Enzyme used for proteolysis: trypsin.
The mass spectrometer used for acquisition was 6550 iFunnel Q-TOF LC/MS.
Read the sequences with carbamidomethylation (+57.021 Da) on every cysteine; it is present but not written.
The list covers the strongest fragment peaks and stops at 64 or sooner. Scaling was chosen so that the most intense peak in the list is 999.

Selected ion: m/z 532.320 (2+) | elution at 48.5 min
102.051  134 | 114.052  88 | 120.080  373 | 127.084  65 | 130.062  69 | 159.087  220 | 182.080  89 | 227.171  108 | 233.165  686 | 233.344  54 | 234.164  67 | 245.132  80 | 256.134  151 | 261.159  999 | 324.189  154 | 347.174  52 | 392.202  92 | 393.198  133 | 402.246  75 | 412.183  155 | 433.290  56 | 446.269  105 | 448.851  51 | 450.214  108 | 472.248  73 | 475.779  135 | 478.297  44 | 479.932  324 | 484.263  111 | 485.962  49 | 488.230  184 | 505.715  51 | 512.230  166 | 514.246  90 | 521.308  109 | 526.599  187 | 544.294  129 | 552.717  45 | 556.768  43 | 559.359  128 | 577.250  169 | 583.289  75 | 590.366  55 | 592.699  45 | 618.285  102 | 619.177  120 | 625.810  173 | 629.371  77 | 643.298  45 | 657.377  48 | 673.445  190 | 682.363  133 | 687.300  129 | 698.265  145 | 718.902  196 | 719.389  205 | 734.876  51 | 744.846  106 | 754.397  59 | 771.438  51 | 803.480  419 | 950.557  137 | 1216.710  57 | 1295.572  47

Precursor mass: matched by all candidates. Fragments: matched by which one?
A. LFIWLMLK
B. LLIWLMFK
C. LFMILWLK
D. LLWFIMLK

Answer: C

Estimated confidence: 98%
Labelled peaks:
ion	m/z
b2	261.16
a2	233.17
y6	803.48
immonium F	120.08
y7	950.56
y7^2	475.78
MILW internal	544.29
y4	559.36
y3	446.27
b3	392.20
y6^2	402.25